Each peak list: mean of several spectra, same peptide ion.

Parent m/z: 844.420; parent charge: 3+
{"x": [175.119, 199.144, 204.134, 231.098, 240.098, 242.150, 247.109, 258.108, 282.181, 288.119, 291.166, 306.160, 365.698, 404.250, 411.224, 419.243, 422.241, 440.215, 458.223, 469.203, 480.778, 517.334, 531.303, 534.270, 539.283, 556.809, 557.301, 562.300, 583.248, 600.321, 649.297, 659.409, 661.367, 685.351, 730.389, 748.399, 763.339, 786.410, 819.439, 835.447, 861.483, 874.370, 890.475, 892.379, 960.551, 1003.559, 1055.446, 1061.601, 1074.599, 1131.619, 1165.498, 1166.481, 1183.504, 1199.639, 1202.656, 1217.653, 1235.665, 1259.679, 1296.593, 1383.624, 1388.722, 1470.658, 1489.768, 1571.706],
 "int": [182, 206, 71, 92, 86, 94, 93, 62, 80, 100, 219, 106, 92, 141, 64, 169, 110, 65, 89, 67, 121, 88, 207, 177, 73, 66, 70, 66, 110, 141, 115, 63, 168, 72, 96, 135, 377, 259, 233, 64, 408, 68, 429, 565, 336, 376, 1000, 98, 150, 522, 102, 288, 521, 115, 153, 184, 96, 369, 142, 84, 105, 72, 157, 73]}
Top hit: KYAAQVSIVTSSLQYENDDLMR - very high
Chemical formula: C109H175N29O38S
Calculated monoisotopic mass: 2530.2374 Da
Matched intensity: 56%
Backbone bonds with an ion: 17 of 21
Source protein: PFL-like enzyme TdcE (tdcE, P42632)
Residues: 390-411
Order not shown by the fragments: K1-Q5
Peak assignments: y1 = 175.119, internal LQ = 242.150, y2 = 306.160, b7-H2O²⁺ = 365.698, y3 = 419.243, b8-H2O²⁺ = 422.241, b9²⁺ = 480.778, b10²⁺ = 531.303, y4 = 534.270, b5 = 562.300, y9-H2O²⁺ = 583.248, y5 = 649.297, b6 = 661.367, b7-H2O = 730.389, b7 = 748.399, y6 = 763.339, b8 = 861.483, y7-H2O = 874.370, y7 = 892.379, b9 = 960.551, y8 = 1055.446, b10 = 1061.601, y9-H2O = 1165.498, y9-NH3 = 1166.481, y9 = 1183.504, b12-H2O = 1217.653, b12 = 1235.665, y10 = 1296.593, y11 = 1383.624, y12 = 1470.658, y13 = 1571.706

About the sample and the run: The sample analysed here came from Escherichia coli. How were the ions fragmented? By HCD.